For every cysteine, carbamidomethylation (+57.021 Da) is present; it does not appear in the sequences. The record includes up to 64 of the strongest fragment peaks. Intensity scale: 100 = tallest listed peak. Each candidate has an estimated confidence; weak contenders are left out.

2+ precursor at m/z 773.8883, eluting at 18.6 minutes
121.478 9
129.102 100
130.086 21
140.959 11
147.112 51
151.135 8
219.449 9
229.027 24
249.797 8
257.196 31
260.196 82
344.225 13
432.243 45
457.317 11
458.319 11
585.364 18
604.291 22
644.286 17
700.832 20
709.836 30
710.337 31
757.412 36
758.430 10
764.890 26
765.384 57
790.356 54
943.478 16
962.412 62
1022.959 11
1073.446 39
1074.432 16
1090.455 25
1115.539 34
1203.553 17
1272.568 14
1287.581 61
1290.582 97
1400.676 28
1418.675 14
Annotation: y1-H2O 129.102; y1-NH3 130.086; y1 147.112; b2 257.196; y2 260.196; b3 344.225; y4 432.243; b4 457.317; b5 585.364; y6 604.291; b13++ 644.286; b14++ 700.832; y14++ 709.836; y14++ isotope 710.337; b7 757.412; prec-H2O++ 764.890; prec-NH3++ 765.384; y8 790.356; b9 943.478; y10 962.412; y11-NH3 1073.446; y11 1090.455; b11 1115.539; y12 1203.553; y13-H2O 1272.568; b13 1287.581; y13 1290.582; b14 1400.676; y14 1418.675
Candidates, best first: {"KKSIQGDGEGDGDLK": "99%"}
Intensity explained: 90%; Measured neutral mass: 1545.762 Da

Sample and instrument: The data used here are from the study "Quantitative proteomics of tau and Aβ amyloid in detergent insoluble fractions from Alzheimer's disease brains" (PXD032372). Taxonomy: Homo sapiens. Recorded for this sample: material: frontal cortex; clinical group: Alzheimer's disease. Digestion: Lys-N. Spectra from Orbitrap Eclipse, fragmentation method HCD.